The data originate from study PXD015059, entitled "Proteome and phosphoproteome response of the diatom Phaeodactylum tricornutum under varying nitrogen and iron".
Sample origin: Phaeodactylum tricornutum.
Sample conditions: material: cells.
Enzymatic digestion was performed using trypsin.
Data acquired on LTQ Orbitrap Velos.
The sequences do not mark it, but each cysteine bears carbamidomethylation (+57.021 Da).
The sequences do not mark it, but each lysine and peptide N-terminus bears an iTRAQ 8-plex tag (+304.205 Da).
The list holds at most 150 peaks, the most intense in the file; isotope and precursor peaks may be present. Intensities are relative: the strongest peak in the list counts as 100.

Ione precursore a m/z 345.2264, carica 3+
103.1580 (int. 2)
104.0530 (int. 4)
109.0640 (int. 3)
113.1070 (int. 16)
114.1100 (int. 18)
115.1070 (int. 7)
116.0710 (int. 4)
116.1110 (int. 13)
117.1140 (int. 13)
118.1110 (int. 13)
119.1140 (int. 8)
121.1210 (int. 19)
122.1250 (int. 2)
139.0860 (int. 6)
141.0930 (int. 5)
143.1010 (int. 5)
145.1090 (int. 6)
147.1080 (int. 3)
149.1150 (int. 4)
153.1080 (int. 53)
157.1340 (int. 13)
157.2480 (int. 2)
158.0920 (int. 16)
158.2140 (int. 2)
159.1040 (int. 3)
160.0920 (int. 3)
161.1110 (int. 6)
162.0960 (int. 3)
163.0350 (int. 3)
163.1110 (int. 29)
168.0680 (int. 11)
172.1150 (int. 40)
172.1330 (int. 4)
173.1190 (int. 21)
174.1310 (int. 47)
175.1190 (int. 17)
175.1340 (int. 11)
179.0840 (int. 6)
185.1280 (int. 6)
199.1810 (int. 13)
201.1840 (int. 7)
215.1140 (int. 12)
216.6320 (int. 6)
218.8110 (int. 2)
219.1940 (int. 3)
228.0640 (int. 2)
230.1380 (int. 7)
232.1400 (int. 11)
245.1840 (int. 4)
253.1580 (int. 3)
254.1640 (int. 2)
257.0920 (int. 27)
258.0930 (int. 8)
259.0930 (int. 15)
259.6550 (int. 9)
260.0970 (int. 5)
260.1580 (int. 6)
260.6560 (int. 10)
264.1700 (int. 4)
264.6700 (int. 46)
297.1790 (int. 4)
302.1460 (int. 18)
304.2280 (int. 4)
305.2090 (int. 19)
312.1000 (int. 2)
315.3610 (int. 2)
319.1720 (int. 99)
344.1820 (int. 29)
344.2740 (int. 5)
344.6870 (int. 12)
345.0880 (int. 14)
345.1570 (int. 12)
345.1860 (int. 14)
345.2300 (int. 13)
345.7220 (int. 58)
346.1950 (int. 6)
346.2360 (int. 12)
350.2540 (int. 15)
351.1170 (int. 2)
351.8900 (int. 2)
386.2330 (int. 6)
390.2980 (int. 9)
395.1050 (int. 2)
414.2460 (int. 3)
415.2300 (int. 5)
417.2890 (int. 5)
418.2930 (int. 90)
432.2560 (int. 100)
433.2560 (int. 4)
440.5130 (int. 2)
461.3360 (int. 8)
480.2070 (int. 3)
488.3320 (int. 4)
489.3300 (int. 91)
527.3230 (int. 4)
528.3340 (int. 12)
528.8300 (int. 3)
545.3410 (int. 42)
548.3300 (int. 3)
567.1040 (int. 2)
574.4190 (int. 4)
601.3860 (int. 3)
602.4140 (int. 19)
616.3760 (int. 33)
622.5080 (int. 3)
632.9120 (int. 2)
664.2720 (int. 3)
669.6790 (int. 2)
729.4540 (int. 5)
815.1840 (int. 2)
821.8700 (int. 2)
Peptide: LALISGR (75%); alternatively LAIISGR (20%)
The sequence fits with Ile and with Leu.
Matched peaks (first sequence):
m/z 113.1070: reporter ion
m/z 114.1100: reporter ion
m/z 115.1070: reporter ion
m/z 116.1110: reporter ion
m/z 117.1140: reporter ion
m/z 118.1110: reporter ion
m/z 119.1140: reporter ion
m/z 121.1210: reporter ion
m/z 122.1250: reporter ion+i
m/z 157.1340: internal AL-CO
m/z 158.0920: y1-NH3
m/z 160.0920: y3²⁺
m/z 175.1190: y1
m/z 185.1280: internal AL
m/z 215.1140: y2-NH3
m/z 216.6320: y4²⁺
m/z 232.1400: y2
m/z 264.1700: y5-H2O²⁺
m/z 302.1460: y3-NH3
m/z 319.1720: y3
m/z 390.2980: a1
m/z 414.2460: y4-H2O
m/z 415.2300: y4-NH3
m/z 418.2930: b1
m/z 432.2560: y4
m/z 433.2560: y4+i
m/z 461.3360: a2
m/z 489.3300: b2
m/z 527.3230: y5-H2O
m/z 545.3410: y5
m/z 574.4190: a3
m/z 602.4140: b3
m/z 616.3760: y6